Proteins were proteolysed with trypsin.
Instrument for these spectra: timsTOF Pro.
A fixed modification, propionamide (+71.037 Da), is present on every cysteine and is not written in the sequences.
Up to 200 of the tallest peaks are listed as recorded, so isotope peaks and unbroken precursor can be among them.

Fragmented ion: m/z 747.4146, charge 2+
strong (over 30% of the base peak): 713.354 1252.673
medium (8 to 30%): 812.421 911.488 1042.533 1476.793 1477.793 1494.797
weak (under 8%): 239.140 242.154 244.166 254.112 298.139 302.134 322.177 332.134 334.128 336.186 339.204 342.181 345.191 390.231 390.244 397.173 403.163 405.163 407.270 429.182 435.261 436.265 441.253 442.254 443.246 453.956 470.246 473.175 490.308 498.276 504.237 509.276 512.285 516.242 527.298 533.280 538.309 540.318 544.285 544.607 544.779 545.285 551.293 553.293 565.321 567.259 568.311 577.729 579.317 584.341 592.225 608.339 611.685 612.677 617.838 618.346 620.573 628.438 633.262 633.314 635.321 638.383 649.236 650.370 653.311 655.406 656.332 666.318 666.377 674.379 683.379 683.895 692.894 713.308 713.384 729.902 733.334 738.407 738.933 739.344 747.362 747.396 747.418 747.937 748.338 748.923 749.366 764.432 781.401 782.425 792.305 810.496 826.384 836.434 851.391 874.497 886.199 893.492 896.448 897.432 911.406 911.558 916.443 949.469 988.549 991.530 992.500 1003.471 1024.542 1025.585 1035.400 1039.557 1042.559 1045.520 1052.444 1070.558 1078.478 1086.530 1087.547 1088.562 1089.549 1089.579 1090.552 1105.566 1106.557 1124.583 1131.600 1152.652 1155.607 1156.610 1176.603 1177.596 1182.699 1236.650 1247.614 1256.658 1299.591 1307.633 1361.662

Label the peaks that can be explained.
390.231 → y3
527.298 → y4
656.332 → y5
713.354 → y6
812.421 → y7
911.488 → y8
1042.533 → y9
1155.607 → y10
1252.673 → y11
683.379 → y12++
242.154 → b2
339.204 → b3
509.276 → y4-H2O
893.492 → y8-H2O
1024.542 → y9-H2O
617.838 → y11-H2O++
674.379 → y12-H2O++
322.177 → b3-NH3
435.261 → b4-NH3
565.321 → b5-H2O
764.432 → b7-NH3
1087.547 → b10-NH3
544.285 → b10-NH3++
608.339 → b11-NH3++
738.407 → precursor-H2O++
342.181 → internal PIM
441.253 → internal PIMV
540.318 → internal PIMVV
436.265 → b4-NH3 M+1
442.254 → internal PIMV M+1
1156.610 → y10 M+1

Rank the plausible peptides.
- QLPIMVVGEHKDK (high, 99%)